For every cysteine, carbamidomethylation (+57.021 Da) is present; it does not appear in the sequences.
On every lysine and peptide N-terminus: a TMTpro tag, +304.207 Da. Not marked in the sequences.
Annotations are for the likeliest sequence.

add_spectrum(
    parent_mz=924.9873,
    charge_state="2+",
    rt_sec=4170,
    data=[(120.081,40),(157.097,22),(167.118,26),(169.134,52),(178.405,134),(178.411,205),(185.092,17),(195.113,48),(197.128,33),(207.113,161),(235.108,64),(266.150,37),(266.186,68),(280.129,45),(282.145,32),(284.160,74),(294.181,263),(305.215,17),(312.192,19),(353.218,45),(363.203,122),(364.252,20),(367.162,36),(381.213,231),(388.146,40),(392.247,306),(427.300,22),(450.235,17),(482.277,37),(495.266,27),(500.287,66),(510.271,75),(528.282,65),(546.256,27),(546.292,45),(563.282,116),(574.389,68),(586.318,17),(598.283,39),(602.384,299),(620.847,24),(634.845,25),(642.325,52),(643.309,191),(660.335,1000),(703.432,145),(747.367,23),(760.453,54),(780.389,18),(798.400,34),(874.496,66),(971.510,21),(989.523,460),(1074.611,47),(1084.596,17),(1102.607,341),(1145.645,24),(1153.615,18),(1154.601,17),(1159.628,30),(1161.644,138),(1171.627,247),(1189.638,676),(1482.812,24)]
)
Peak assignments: 280.129 y2, 367.162 y3, 563.282 y5, 660.335 y6, 747.367 y7, 392.247 b1, 602.384 b3, 703.432 b4, 760.453 b5, 874.496 b6, 989.523 b7, 1102.607 b8, 1189.638 b9, 1482.812 b12, 546.256 y5-NH3, 642.325 y6-H2O, 643.309 y6-NH3, 971.510 b7-H2O, 1084.596 b8-H2O, 1171.627 b9-H2O, 364.252 a1, 574.389 a3, 1074.611 a8, 1161.644 a9, 157.097 internal SP-CO, 167.118 internal PP-CO, 169.134 internal PV-CO, 185.092 internal SP, 195.113 internal PP, 197.128 internal PV, 207.113 internal SF-CO, 235.108 internal SF, 266.150 internal PVS-H2O, 282.145 internal SPP, 284.160 internal PVS, 294.181 internal PPV, 312.192 internal PIT, 381.213 internal SPPV, 388.146 internal TGND, 528.282 internal PPVSF, 598.283 internal PITGND, 120.081 imm(F), 305.215 tag ion
Top candidate: SPITGNDLSPPVSFN
Confidence: near certain
PTMs: only the fixed ones
Precursor mass error: +0.6 ppm
From protein: Glycine--tRNA ligase (GARS1, P41250)
Location: 265-279
Protein's organism: Homo sapiens

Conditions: The analysed material came from Homo sapiens. Experimental condition: strain: HCT116; material: cell lysate; extract: soluble fraction after 48-58 °C heat gradient; multiplexed treatments: water control, O-acetyl-ADP-ribose, ADP-ribose, nicotinamide, NAD, AMP (1 mM each). Proteolysis was carried out with trypsin. Instrument: Orbitrap Fusion Lumos (fragmentation by HCD).